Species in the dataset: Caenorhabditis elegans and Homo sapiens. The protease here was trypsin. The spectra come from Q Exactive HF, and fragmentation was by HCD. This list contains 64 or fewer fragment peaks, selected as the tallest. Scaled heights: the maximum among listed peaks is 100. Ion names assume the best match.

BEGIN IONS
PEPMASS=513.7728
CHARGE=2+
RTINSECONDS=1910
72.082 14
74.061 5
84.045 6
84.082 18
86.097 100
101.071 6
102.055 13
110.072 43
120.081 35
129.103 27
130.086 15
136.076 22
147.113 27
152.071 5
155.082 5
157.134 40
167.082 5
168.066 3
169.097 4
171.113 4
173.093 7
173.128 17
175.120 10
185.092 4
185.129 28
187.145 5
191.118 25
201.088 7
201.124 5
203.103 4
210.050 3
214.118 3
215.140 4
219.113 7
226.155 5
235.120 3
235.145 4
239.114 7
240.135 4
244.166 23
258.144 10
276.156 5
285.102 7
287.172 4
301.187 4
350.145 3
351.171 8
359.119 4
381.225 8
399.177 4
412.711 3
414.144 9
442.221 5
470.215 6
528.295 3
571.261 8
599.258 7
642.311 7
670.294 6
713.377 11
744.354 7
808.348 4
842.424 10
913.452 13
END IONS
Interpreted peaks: y1 +K at 147.113, y2 +P at 244.166, y3 +H at 381.225, y4 +F at 528.295, y6 +AN at 713.377, y7 +E at 842.424, y8 +A at 913.452, b2 +IA at 185.129, y1-H2O at 129.103, y1-NH3 at 130.086, y2-H2O at 226.155, y7-H2O++ at 412.711, a2 at 157.134, AE-CO internal at 173.093, AE internal at 201.088, HP internal at 235.120, NFH internal at 399.177, ANFH internal at 470.215, Imm-E-H2O at 84.045, Imm-K-NH3 at 84.082, Imm-L/I at 86.097, Imm-E at 102.055, Imm-H at 110.072, Imm-F at 120.081
Putative IDs:
- IAEANFHPK, very strong
PTMs: none
Precursor mass error: +1.6 ppm
Intensity explained: 62%
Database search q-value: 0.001
Protein match: Polypeptide N-acetylgalactosaminyltransferase 5 (gly-5, Q95ZJ1)
Position in protein: 47-55
Protein's organism: Caenorhabditis elegans